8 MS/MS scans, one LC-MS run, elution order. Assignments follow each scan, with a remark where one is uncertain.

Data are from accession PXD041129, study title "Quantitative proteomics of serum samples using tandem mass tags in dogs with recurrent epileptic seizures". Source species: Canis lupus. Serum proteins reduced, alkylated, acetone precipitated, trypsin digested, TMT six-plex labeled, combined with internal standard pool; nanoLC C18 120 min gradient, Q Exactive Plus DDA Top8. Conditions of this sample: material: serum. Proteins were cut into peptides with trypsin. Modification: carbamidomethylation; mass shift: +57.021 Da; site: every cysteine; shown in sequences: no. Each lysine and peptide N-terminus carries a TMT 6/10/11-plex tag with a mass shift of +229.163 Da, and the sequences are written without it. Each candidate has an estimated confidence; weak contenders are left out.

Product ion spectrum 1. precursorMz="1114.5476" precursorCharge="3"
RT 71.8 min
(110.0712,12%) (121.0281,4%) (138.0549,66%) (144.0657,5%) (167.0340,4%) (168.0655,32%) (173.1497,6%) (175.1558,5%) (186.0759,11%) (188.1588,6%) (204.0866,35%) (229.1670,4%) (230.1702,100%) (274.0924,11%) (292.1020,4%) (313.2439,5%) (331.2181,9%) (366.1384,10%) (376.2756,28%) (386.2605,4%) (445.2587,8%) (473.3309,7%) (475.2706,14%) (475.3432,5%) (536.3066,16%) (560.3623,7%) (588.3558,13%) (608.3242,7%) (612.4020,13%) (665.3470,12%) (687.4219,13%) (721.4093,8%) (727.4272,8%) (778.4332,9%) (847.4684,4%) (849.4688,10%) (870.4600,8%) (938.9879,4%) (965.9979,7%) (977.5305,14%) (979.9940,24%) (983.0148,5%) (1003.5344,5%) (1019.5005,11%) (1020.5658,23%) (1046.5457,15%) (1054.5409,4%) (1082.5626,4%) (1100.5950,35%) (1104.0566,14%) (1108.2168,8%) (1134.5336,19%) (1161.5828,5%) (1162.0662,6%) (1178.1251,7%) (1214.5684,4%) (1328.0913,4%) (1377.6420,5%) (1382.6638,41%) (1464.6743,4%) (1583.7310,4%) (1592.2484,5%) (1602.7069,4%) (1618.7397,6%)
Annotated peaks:
110.0712	imm. H
230.1702	cleaved tag
331.2181	b1
376.2756	y1
475.2706	b3
536.3066	y2
560.3623	a4
588.3558	b4
665.3470	y3
687.4219	b5
778.4332	y4
870.4600	y10++
938.9879	y11++
979.9940	b14++
1019.5005	b8
1054.5409	y6
1104.0566	y14++
1108.2168	precursor-H2O+++
1134.5336	b9
1161.5828	y15++
1214.5684	y7
1377.6420	b11
1382.6638	y9
1464.6743	b12
1583.7310	b13-H2O
Putative peptide: TGSIVCGDDGWSHKPACFEIECK picked at isotope +1 - firm, 99%

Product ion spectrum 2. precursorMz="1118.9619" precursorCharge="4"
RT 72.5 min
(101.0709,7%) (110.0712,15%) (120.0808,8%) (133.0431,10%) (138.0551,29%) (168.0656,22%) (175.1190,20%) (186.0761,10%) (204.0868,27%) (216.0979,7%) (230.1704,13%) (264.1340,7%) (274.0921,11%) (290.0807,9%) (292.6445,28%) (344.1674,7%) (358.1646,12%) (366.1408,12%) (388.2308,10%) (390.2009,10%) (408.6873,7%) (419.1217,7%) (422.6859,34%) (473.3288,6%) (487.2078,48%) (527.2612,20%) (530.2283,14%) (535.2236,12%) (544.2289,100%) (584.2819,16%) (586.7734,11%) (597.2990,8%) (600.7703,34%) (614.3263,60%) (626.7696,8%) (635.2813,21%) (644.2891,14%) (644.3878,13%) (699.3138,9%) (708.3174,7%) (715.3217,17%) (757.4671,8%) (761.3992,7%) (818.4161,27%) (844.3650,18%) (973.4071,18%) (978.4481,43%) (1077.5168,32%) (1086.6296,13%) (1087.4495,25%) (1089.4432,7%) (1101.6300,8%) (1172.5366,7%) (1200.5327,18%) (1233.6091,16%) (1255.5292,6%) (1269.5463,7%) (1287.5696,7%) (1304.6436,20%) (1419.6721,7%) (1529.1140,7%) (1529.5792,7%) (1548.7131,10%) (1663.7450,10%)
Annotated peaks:
101.0709	imm. Q
110.0712	imm. H
120.0808	imm. F
133.0431	imm. C(cam)
175.1190	y1
216.0979	int SQ
230.1704	cleaved tag
264.1340	b2++
290.0807	int CE
292.6445	b3++
358.1646	b4++
388.2308	y3
390.2009	b1
419.1217	int CEE
422.6859	b5++
487.2078	b6++
527.2612	b2
535.2236	b7-H2O++
544.2289	b7++
584.2819	b3
597.2990	y5-NH3
600.7703	b8++
614.3263	y5
635.2813	b9-H2O++
644.2891	b9++
699.3138	b10-H2O++
708.3174	b10++
715.3217	b4
761.3992	y6
818.4161	y7
844.3650	b5
973.4071	b6
978.4481	y8
1077.5168	y9
1087.4495	b7
1172.5366	a8
1200.5327	b8
1233.6091	y11
1255.5292	y22++
1269.5463	b9-H2O
1287.5696	b9
1304.6436	y12
1419.6721	y13
1529.1140	y26++
1548.7131	y14
1663.7450	y15
Putative peptide: CHGMEENLSQCEEEDAFDCTHDEDAGVVCGFPENVR picked at isotope +1 - firm, 99%

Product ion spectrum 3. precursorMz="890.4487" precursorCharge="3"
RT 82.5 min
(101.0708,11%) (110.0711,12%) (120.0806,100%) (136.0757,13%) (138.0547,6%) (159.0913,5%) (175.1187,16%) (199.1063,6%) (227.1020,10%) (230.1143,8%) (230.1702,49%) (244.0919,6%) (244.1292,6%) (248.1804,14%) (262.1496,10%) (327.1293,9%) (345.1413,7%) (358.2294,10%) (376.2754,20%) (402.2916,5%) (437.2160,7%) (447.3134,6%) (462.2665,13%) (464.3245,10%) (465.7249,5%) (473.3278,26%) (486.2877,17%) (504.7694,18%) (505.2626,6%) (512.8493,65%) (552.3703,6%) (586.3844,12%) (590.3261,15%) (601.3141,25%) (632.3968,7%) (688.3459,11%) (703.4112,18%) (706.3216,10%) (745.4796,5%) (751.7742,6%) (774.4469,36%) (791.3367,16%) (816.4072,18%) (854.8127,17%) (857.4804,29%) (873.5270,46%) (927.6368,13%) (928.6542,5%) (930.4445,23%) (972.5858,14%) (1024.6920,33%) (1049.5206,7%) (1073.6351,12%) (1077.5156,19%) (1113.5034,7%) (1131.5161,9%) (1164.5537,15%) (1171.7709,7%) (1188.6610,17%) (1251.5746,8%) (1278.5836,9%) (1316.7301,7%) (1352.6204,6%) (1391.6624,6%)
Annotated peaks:
101.0708	imm. Q
120.0806	imm. F
175.1187	y1
230.1143	int TQ
230.1702	cleaved tag
244.0919	int QN(+0.98)
262.1496	y2
327.1293	int TQD-H2O
345.1413	int TQD
358.2294	b1
462.2665	y4
486.2877	b2
590.3261	y5
601.3141	b3
688.3459	b4
703.4112	y6
774.4469	y7
816.4072	b5
930.4445	b7
972.5858	y9
1049.5206	a8
1073.6351	y10
1077.5156	b8
1164.5537	b9
1188.6610	y11
1251.5746	b10
1316.7301	y12
1352.6204	b11
Putative peptide: QQN(+0.98)SQGGFSSTQDTVVALQSLSR picked at isotope +1 - good, 90%

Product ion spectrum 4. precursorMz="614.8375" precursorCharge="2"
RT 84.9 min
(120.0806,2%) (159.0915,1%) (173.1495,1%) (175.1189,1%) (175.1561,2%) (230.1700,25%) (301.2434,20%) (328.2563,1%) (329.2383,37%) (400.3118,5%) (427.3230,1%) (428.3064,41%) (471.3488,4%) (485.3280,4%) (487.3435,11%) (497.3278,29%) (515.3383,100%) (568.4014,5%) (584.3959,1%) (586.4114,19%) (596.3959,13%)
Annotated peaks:
120.0806	imm. F
159.0915	imm. W
175.1189	y1
230.1700	cleaved tag
Putative peptide: TYLNWFR - tentative, 40%

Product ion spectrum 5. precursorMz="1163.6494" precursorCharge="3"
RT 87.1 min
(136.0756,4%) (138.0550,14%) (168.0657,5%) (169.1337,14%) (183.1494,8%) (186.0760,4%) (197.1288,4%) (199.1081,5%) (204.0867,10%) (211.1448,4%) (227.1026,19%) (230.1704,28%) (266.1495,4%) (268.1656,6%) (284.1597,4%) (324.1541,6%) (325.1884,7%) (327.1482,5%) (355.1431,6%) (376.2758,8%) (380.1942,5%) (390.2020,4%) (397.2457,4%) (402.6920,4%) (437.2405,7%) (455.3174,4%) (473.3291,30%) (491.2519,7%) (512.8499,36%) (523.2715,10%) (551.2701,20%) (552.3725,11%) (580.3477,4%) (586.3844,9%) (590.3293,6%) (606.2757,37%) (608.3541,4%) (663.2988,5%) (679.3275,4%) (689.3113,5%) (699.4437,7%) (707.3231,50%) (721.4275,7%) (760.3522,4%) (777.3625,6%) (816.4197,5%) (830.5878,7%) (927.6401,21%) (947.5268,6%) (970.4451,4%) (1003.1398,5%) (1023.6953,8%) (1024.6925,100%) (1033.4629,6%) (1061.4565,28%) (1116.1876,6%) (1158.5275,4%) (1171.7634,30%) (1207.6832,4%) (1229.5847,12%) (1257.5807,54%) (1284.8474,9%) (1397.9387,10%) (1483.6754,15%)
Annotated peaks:
169.1337	int PV-CO
183.1494	int PL-CO
197.1288	int PV
199.1081	int TP
211.1448	int PL
227.1026	int PE
230.1704	cleaved tag
266.1495	int PSV-H2O
268.1656	int PLG
284.1597	int PSV
324.1541	int PEP
325.1884	int PLGG
355.1431	int PPC
376.2758	y1
390.2020	b1
397.2457	int PSVL
437.2405	int PEPL
455.3174	y2-H2O
473.3291	y2
491.2519	b2
512.8499	y5++
552.3725	int PPK
586.3844	y6++
606.2757	b3
679.3275	a4
689.3113	b4-H2O
699.4437	int FPPK
707.3231	b4
830.5878	y3
927.6401	y4
1003.1398	y15++
1024.6925	y5
1033.4629	a7
1061.4565	b7
1116.1876	y17++
1171.7634	y6
1229.5847	a9
1257.5807	b9
1284.8474	y7
1397.9387	y8
1483.6754	b11
Putative peptide: CTDTPPCPVPEPLGGPSVLIFPPKPK picked at isotope +1 - firm, 99%

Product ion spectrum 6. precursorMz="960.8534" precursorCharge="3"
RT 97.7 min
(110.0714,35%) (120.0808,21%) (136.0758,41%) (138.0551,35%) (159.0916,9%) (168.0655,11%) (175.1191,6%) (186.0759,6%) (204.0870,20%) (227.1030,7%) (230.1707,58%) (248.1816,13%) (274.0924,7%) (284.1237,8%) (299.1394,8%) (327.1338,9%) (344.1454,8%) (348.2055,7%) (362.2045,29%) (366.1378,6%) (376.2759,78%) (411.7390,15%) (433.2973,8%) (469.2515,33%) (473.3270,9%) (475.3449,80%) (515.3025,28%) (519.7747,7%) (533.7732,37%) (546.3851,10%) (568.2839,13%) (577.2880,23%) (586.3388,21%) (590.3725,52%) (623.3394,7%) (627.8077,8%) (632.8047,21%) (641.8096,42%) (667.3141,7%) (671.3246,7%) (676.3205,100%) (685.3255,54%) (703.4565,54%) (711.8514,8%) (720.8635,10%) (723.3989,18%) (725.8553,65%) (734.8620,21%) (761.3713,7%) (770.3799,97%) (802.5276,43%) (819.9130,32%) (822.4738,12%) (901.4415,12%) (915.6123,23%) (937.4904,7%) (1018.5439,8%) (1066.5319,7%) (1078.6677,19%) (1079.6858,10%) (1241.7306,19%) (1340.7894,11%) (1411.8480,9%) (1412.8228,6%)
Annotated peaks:
110.0714	imm. H
136.0758	imm. Y
230.1707	cleaved tag
299.1394	int YY-CO
327.1338	int YY
344.1454	int VDE
362.2045	b5++
376.2759	y1
411.7390	b6++
469.2515	b7++
475.3449	y2
515.3025	b3
533.7732	b8++
568.2839	b9-H2O++
577.2880	b9++
586.3388	b4
590.3725	y3
632.8047	b10-H2O++
641.8096	b10++
676.3205	b11-H2O++
685.3255	b11++
703.4565	y4
723.3989	b5
725.8553	b12-H2O++
734.8620	b12++
761.3713	b13-H2O++
770.3799	b13++
802.5276	y5
819.9130	b14++
822.4738	b6
901.4415	b15++
915.6123	y6
937.4904	b7
1066.5319	b8
1078.6677	y7
1241.7306	y8
1340.7894	y9
1411.8480	y10
Putative peptide: VADAHVDESESVAVYYLVLDVK picked at isotope +1 - firm, 99%

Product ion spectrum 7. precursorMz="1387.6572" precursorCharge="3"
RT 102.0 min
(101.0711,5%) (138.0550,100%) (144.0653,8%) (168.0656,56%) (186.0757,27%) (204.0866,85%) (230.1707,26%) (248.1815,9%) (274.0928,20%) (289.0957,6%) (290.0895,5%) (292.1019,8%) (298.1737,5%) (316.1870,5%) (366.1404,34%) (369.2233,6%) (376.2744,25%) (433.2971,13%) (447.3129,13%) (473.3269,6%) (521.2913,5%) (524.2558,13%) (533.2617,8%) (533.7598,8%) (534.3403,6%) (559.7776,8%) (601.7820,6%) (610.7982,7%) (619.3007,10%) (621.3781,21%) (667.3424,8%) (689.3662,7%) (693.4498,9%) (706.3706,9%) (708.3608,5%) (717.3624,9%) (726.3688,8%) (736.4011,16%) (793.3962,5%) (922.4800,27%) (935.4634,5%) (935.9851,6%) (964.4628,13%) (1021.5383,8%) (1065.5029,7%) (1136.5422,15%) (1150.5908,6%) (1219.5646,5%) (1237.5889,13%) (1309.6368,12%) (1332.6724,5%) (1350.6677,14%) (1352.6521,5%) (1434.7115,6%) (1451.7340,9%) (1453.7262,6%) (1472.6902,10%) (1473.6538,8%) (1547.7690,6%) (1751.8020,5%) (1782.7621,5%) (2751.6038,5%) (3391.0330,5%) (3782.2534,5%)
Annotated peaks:
101.0711	imm. Q
230.1707	cleaved tag
298.1737	int TLT-H2O
316.1870	int TLT
376.2744	y1
447.3129	y2
521.2913	b3
534.3403	y3
621.3781	y4
706.3706	b5
736.4011	y5
793.3962	b6
922.4800	y6
964.4628	b8
1021.5383	y7
1065.5029	b9
1136.5422	b10
1237.5889	b11
1309.6368	y9
1332.6724	b12-H2O
1350.6677	b12
1434.7115	b13-NH3
1451.7340	b13
1472.6902	y10
1547.7690	b14-NH3
Putative peptide: FSGANSGNTATLTISGALAEDEADYYCQVWDSSAK picked at isotope +3 - good, 95%

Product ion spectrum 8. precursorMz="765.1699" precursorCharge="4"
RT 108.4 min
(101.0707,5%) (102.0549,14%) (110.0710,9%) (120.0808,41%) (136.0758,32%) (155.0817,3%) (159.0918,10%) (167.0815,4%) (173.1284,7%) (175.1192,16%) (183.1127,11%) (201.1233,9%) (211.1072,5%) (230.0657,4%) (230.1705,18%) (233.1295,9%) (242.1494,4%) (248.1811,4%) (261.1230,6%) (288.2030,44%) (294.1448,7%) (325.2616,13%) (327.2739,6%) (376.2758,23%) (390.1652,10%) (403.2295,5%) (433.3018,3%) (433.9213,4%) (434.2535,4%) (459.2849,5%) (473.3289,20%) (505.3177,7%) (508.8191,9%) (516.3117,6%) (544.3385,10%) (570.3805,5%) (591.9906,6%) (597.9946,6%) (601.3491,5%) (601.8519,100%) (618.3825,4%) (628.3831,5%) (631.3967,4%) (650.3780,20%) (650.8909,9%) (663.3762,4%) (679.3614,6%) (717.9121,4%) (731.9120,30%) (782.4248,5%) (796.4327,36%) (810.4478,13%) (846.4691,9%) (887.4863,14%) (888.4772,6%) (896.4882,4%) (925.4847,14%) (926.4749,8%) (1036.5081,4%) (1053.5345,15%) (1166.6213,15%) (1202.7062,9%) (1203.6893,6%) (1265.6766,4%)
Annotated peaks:
101.0707	imm. Q
102.0549	imm. E
120.0808	imm. F
136.0758	imm. Y
173.1284	int VT-CO
175.1192	y1
183.1127	int VT-H2O
201.1233	int VT
230.1705	cleaved tag
233.1295	int PY-CO
242.1494	int LQ
261.1230	int PY
288.2030	y2
390.1652	int PYE
403.2295	y3
459.2849	b4++
508.8191	b5++
516.3117	y4
544.3385	b6++
601.8519	b7++
650.3780	b8++
663.3762	y5
731.9120	b9++
796.4327	b10++
810.4478	y6
887.4863	b12-H2O++
896.4882	b12++
925.4847	y7
1036.5081	y8-NH3
1053.5345	y8
1166.6213	y9
1202.7062	b7
1265.6766	y10
Putative peptide: KGICVADPYEVTVLQDFFIDLR picked at isotope +1 - firm, 99%